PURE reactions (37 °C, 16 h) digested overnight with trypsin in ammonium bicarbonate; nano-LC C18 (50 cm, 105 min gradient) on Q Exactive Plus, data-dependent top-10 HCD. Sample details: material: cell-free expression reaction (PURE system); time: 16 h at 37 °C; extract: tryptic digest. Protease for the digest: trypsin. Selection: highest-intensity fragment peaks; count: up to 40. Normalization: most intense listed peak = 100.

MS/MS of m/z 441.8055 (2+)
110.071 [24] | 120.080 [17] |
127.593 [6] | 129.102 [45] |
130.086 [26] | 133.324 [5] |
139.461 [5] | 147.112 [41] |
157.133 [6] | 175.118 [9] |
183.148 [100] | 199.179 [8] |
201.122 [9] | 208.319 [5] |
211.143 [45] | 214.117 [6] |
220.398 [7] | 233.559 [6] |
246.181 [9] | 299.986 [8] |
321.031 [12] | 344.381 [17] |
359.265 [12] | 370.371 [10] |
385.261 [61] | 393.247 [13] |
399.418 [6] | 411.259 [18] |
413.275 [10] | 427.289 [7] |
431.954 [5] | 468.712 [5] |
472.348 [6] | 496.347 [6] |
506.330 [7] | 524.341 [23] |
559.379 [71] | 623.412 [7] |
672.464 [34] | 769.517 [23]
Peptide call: LPLSILVK
Chance of being right: 0.99
Other candidates: none in contention
Modified residues: none | Calculated mass: 881.5950 Da | Mass error: +1.6 ppm | Backbone bonds with an ion: 7 of 7 | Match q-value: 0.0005 | From protein: Glycerol-3-phosphate acyltransferase (plsB, P58130) | Location: 14-21 | Precursor neutral mass: 881.596 Da | Termini: one end was not made by the enzyme
Peak assignments: 129.102 -> y1-H2O, 130.086 -> y1-NH3, 147.112 -> y1, 183.148 -> a2, 201.122 -> int. LS, 211.143 -> b2, 246.181 -> y2, 359.265 -> y3, 385.261 -> y7++, 393.247 -> b4-H2O, 411.259 -> b4, 413.275 -> int. SILV, 427.289 -> int. LSIL, 472.348 -> y4, 496.347 -> a5, 506.330 -> b5-H2O, 524.341 -> b5, 559.379 -> y5, 623.412 -> int. PLSILV, 672.464 -> y6, 769.517 -> y7